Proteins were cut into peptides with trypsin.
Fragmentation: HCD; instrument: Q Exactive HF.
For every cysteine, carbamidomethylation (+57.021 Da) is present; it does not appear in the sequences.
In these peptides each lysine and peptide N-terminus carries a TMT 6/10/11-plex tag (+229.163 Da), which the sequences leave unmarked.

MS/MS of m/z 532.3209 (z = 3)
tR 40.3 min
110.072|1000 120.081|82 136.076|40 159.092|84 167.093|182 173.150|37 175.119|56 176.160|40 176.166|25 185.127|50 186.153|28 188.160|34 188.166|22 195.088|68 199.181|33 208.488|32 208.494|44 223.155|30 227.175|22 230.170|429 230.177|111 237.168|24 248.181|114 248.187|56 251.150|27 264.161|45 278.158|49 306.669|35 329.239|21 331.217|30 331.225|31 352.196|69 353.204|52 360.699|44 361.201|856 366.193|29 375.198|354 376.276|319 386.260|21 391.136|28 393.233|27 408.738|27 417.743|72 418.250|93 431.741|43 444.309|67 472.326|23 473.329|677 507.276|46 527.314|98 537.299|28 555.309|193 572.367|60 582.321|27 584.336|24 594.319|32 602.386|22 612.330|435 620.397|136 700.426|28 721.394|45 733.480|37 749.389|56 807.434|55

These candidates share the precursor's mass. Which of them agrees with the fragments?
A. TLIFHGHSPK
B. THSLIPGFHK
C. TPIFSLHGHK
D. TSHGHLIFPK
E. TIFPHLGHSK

D

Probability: 99%
Peak labels: imm(H) = 110.072, y2 = 473.329, b4 = 612.330, intact tag = 230.170, b5++ = 375.198, y1 = 376.276, b3 = 555.309, internal HG-CO = 167.093, y3 = 620.397, a3 = 527.314, b2 = 418.250, imm(F) = 120.081, internal HG = 195.088, b5 = 749.389, b3++ = 278.158, a5 = 721.394, b6++ = 431.741, y4 = 733.480, b4++ = 306.669, internal LI-CO = 199.181, b4-H2O = 594.319, internal HL-CO = 223.155, b1 = 331.217, b5-H2O++ = 366.193, b3-H2O = 537.299, internal HL = 251.150, a4 = 584.336, y2++ = 237.168, y3-H2O = 602.386, internal LI = 227.175